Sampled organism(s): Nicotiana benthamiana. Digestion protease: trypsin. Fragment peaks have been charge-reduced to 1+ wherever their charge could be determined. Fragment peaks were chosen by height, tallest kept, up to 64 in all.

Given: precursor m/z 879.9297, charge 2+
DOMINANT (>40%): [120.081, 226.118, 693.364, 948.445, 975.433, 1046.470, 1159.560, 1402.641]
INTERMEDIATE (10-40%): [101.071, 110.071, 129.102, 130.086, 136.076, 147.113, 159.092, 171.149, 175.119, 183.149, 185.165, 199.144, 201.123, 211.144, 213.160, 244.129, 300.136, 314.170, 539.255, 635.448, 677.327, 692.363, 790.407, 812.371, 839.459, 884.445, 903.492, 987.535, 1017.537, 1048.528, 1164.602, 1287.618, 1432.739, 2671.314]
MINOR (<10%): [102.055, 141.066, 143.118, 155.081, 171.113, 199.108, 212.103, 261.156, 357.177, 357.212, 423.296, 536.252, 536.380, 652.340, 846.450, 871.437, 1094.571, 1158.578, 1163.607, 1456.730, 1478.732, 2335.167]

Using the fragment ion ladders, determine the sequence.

Precursor record: m/z 879.9297 | charge 2+ | neutral mass 1757.845 Da.

y-ion series, C-terminus onward, starting at 19.018 (water plus a proton):
y1 175.119: +156.101 = R
y? 539.255: +364.136 = an unresolved gap
y? 652.340: +113.085 = L/I
y? 812.371: +160.031 = C(+57.02)
y? 975.433: +163.062 = Y
y? 1046.470: +71.037 = A
y? 1159.560: +113.090 = L/I
y? 1287.618: +128.058 = Q
y? 1402.641: +115.023 = D
From the end of the y ladder to the whole peptide (MH+): 356.21 = an unresolved gap

The b ladder begins at 1.007 (a proton) and is read from the N-terminus:
b? 244.129: +243.122 = tentatively D + K, or R + S, order unknown
b? 357.212: +113.083 = L/I

What the steps support is (243.122 Da)LDQLAYC(cam)L(364.136 Da)R; they leave the rest open. L is written for L/I.

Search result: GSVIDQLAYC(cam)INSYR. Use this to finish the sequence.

The gap of 243.122 is GSV, calculated 243.122.
The gap of 364.136 is NSY, calculated 364.138.
The whole peptide comes to 1757.841 Da, against 1757.845 measured.

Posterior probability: 99%
Matched peaks:
- imm. Q, 101.071
- imm. Y, 136.076
- y1, 175.119
- b3-H2O, 226.118
- b3, 244.129
- internal-IDQ, 357.177
- b4, 357.212
- y4, 539.255
- y5, 652.340
- y6, 812.371
- y7, 975.433
- y8, 1046.470
- y9, 1159.560
- y10, 1287.618
- y11, 1402.641